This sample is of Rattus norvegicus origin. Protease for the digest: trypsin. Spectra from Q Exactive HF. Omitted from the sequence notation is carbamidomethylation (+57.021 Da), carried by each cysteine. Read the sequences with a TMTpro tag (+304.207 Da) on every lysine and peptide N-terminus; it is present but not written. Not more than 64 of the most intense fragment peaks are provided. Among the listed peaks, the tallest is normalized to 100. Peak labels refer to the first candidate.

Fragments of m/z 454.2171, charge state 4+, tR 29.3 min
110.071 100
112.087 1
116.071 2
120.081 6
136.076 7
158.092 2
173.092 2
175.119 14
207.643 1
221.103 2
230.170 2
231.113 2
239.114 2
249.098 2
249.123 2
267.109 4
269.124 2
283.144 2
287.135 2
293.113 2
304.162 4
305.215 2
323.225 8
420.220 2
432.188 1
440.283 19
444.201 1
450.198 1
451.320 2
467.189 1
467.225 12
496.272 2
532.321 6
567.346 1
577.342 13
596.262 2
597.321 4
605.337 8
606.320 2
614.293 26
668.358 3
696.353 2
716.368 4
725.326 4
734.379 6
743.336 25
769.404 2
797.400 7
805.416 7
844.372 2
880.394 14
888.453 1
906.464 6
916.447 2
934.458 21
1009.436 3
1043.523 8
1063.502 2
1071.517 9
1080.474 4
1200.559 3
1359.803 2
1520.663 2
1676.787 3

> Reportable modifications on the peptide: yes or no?
None to report.

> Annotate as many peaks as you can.
175.12: y1; 304.16: y2; 467.23: y3; 614.29: y4; 743.34: y5; 880.39: y6; 1009.44: y7; 1080.47: y8; 605.34: b2; 734.38: b3; 805.42: b4; 934.46: b5; 1071.52: b6; 1200.56: b7; 158.09: y1-NH3; 287.14: y2-NH3; 450.20: y3-NH3; 725.33: y5-H2O; 432.19: y6-NH3²⁺; 596.26: y9-H2O²⁺; 716.37: b3-H2O; 916.45: b5-H2O; 577.34: a2; 906.46: a5; 1043.52: a6; 239.11: int(EH-CO); 249.10: int(EH-H2O); 267.11: int(EH); 293.11: int(YE); 467.19: int(EAEH); 110.07: Imm-H; 112.09: Imm-R-NH3; 120.08: Imm-F; 136.08: Imm-Y; 305.22: cleaved tag

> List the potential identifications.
{"HYEAEHEFYER": "99%"}

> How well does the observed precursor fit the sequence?
The expected m/z is 454.2171, making the error +0.1 ppm.

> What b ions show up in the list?
b2, b3, b4, b5, b6 and b7.

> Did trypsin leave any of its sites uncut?
No, none.